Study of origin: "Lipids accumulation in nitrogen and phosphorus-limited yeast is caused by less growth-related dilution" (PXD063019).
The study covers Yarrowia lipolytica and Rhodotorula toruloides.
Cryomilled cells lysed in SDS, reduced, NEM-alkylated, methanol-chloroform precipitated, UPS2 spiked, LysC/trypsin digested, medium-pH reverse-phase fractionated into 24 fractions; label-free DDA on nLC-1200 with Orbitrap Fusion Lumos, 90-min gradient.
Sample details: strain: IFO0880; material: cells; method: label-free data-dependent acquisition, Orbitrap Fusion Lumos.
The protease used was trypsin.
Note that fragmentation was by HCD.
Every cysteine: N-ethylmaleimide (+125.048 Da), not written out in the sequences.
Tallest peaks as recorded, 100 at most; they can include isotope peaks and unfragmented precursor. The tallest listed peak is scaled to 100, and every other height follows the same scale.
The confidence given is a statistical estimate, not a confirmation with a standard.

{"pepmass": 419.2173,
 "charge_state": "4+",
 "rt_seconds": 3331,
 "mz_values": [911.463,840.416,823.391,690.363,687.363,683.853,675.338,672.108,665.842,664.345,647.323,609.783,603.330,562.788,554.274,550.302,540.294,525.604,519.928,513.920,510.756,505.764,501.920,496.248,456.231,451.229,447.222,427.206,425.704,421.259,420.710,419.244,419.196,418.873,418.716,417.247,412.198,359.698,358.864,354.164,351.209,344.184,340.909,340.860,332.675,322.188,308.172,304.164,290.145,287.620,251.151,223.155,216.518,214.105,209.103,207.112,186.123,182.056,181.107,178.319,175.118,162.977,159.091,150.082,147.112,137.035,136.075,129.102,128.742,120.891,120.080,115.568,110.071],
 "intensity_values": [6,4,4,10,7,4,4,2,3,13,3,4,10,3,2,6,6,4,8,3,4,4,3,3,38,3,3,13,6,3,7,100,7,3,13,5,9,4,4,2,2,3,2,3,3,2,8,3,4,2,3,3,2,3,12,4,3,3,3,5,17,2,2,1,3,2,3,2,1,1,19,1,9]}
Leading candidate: VAHLENVAH(ox)FLHDR (probable)
Chemical formula: C74H112N24O21 | Monoisotopic mass: 1672.8434 Da | Precursor mass error: -2.0 ppm | Explained intensity: 48% | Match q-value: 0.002 | Observed mass: 1672.840 Da
Ion assignments: 175.118 is y1, 290.145 is y2, 427.206 is y3, 214.105 is y3++, 540.294 is y4, 687.363 is y5, 344.184 is y5++, 840.416 is y6, 911.463 is y7, 456.231 is y7++, 505.764 is y8++, 562.788 is y9++, 683.853 is y11++, 501.920 is y12+++, 525.604 is y13+++, 308.172 is b3, 421.259 is b4, 550.302 is b5, 664.345 is b6, 332.675 is b6++, 823.391 is y6-NH3, 412.198 is y6-NH3++, 447.222 is y7-H2O++, 554.274 is y9-NH3++, 675.338 is y11-NH3++, 647.323 is b6-NH3, 181.107 is internal-AH-CO, 209.103 is internal-AH, 223.155 is internal-HL-CO, 251.151 is internal-HL, 322.188 is internal-AHL, 451.229 is internal-AHLE, 110.071 is imm(H), 120.080 is imm(F)